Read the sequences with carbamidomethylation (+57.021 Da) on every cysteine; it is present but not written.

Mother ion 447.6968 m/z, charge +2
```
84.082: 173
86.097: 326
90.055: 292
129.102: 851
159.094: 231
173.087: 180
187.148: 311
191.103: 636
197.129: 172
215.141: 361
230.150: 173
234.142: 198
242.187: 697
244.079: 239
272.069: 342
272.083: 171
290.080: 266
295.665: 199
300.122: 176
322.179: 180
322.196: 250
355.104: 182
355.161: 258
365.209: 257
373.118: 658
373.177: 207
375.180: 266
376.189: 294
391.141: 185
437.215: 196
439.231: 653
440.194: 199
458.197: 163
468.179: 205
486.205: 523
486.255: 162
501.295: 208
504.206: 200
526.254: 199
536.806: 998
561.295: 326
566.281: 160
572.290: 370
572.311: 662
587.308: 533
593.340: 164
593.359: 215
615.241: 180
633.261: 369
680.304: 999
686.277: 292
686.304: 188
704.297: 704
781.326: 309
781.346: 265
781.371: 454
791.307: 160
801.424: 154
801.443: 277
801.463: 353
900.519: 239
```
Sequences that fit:
#1 ECTIEATA, probability 99%
Calculated mass: 893.3800 Da; Backbone bonds with an ion: 5 of 7; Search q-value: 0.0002; Source protein: CCHC-type zinc finger nucleic acid binding protein (CNBP, P62633); Location: 170-177
Explained peaks:
```
84.082: 173 [?]
86.097: 326 [imm. L/I]
90.055: 292 [y1+]
129.102: 851 [?]
159.094: 231 [?]
173.087: 180 [?]
187.148: 311 [?]
191.103: 636 [y2+]
197.129: 172 [?]
215.141: 361 [?]
230.150: 173 [?]
234.142: 198 [?]
242.187: 697 [?]
244.079: 239 [?]
272.069: 342 [b2-H2O+]
272.083: 171 [?]
290.080: 266 [b2+]
295.665: 199 [?]
300.122: 176 [?]
322.179: 180 [?]
322.196: 250 [?]
355.104: 182 [?]
355.161: 258 [?]
365.209: 257 [?]
373.118: 658 [b3-H2O+]
373.177: 207 [y4-H2O+]
375.180: 266 [?]
376.189: 294 [?]
391.141: 185 [?]
437.215: 196 [?]
439.231: 653 [?]
440.194: 199 [?]
458.197: 163 [?]
468.179: 205 [?]
486.205: 523 [b4-H2O+]
486.255: 162 [y5-H2O+]
501.295: 208 [?]
504.206: 200 [b4+]
526.254: 199 [?]
536.806: 998 [?]
561.295: 326 [?]
566.281: 160 [?]
572.290: 370 [?]
572.311: 662 [?]
587.308: 533 [y6-H2O+]
593.340: 164 [?]
593.359: 215 [?]
615.241: 180 [b5-H2O+]
633.261: 369 [b5+]
680.304: 999 [?]
686.277: 292 [b6-H2O+]
686.304: 188 [?]
704.297: 704 [b6+]
781.326: 309 [?]
781.346: 265 [?]
781.371: 454 [?]
791.307: 160 [?]
801.424: 154 [?]
801.443: 277 [?]
801.463: 353 [?]
900.519: 239 [?]
```

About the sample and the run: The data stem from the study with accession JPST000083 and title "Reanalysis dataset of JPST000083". In terms of species, the sample is from Homo sapiens. Deep proteome profiling of a human induced pluripotent stem cell line by single-shot LC-MS/MS on a two-meter monolithic silica C18 capillary column without prefractionation. there are no experimental groups. Experimental condition: strain: 414C2 induced pluripotent stem cell line; material: cells. The protease here was trypsin. The measurements were made on TripleTOF 5600.